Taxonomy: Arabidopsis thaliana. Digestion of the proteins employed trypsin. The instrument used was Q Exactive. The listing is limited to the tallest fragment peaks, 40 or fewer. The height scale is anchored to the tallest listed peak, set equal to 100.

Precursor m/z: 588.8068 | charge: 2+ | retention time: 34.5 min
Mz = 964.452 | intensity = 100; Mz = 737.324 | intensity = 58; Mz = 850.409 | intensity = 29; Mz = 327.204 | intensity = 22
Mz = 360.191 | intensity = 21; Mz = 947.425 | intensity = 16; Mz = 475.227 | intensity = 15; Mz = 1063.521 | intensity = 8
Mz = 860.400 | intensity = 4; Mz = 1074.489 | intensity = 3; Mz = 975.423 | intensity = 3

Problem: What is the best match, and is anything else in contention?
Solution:
  LVNLFDDGQR 99%

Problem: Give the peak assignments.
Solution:
475.227: y4
737.324: y6
850.409: y7
964.452: y8
1063.521: y9
327.204: b3
947.425: y8-NH3